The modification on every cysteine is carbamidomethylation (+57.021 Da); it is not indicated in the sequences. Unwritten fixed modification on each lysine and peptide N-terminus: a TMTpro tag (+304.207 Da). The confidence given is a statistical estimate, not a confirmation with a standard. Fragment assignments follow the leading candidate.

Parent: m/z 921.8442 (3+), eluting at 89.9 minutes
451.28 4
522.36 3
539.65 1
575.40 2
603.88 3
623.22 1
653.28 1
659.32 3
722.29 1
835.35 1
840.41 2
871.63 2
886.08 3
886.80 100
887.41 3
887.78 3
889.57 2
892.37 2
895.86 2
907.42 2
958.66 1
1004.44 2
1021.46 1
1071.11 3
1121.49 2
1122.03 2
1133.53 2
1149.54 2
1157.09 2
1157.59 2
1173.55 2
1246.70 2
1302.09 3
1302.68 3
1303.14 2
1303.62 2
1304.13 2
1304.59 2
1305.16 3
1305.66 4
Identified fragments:
451.28: y1 +K
522.36: y2 +A
659.32: y3 +H
1004.44: y6 +SEE
1071.11: y18^2
892.37: b6
603.88: b10^2
1305.66: b11 +V
1157.09: b20^2
Matches:
#1 NGFVLGEGAGVIVLESEEHAK (very strong)
Formula: C111[13C]14H201N27[15N]4O38
Share of listed intensity explained: 14%
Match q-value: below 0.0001
Source protein: 3-oxoacyl-[acyl-carrier-protein] synthase 2 (KY5_2468, A0A291Q7I7)
Protein positions: 234-254
Organism: Streptomyces formicae
Observed mass: 2762.511 Da
Stretches of unproven order: N1-F3, V4-G6, E7-G10, I12-E15, S16-E18

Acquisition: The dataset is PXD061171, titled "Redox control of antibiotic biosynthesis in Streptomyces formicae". Species sampled: Streptomyces formicae. Conditions of this sample: material: whole-cell biomass; medium: SFM agar; time: 5 days growth. Proteolysis was carried out with trypsin. Spectra were recorded on Orbitrap Eclipse using CID fragmentation. Fragments were measured at unit resolution, so match them within 0.5 m/z.